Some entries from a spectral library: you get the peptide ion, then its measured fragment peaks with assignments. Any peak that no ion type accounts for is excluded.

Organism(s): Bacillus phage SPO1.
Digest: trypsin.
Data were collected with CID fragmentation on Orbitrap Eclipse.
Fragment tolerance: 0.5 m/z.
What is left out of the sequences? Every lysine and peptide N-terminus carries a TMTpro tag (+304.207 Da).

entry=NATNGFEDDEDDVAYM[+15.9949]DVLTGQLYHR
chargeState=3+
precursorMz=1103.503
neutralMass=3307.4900
peak m/e rel_int assignment
1 475.03 27 y3
2 490.14 19 b2
3 588.05 20 y4
4 705.03 37 b4
5 756.49 55 y12(2+) or b11(2+)
6 773.04 72 y6
7 774.05 40 y6 13C
8 792.14 21 y13(2+)
9 863.78 28 b13(2+)
10 874.16 100 y7
11 875.16 32 y7 13C
12 898.84 43 y15(2+)
13 909.00 49 b6
14 987.26 65 y8
15 1021.10 56 y17(2+) or b7-NH3
16 1038.05 18 b7
17 1054.43 18 b16(2+)
18 1086.58 17 y9
19 1153.21 33 b8
20 1268.16 45 b9 or b20(2+)
21 1348.20 17 y11
22 1397.20 20 b10
23 1511.35 25 y12
24 1512.16 65 b11
25 1513.15 44 b11 13C
26 1567.78 51 b25(2+)
27 1582.34 26 y13
28 1627.17 29 b12
END
Probability: 99%

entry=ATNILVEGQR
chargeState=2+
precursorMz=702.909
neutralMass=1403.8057
peak m/e rel_int assignment
1 360.08 82 y3
2 376.11 36 b1
3 563.02 11 a3
4 587.96 10 y5
5 591.05 19 b3
6 693.90 100 precursor-H2O(2+)
7 814.24 27 y7
8 817.18 49 b5
9 818.00 11 b5 13C
10 916.18 72 b6
11 928.30 26 y8
12 1029.32 20 y9
13 1045.26 34 b7
14 1230.35 18 b9
END
Probability: 99%